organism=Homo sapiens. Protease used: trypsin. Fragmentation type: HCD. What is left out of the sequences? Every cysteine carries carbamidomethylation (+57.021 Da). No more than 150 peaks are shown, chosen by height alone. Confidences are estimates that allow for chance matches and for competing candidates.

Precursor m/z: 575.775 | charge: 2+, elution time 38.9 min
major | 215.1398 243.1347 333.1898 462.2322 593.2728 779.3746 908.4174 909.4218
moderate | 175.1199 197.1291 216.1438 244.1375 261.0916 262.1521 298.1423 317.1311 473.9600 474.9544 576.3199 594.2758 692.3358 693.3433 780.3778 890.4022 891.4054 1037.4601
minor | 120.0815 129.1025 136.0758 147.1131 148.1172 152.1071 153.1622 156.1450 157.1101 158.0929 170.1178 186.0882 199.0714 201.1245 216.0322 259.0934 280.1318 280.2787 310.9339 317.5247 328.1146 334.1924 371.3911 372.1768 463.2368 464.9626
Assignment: LQ(deam)ESVMEASR 0.99
Modifications: deamidation on Q2 | Elemental formula: C46H79N13O19S | Calculated monoisotopic mass: 1149.5336 Da | Share of listed intensity explained: 85% | Backbone bonds with an ion: 9 of 9 | Protein match: Double-strand-break repair protein rad21 homolog (RAD21, O60216) | Residues: 451-460 | Organism: Homo sapiens | Residues whose order the peaks leave open: none
Interpreted peaks:
  157.1101 y_1-H2O
  158.0929 y_1-NH3
  175.1199 y_1
  215.1398 a_2
  216.1438 a_2 isotope
  243.1347 b_2
  244.1375 b_2 isotope
  259.0934 int(Q(deam)E)
  261.0916 int(ME)
  262.1521 y_2
  333.1898 y_3
  334.1924 y_3 isotope
  372.1768 b_3
  462.2322 y_4
  463.2368 y_4 isotope
  593.2728 y_5
  594.2758 y_5 isotope
  692.3358 y_6
  693.3433 y_6 isotope
  779.3746 y_7
  780.3778 y_7 isotope
  890.4022 y_8-H2O
  891.4054 y_8-H2O isotope
  908.4174 y_8
  909.4218 y_8 isotope
  1037.4601 y_9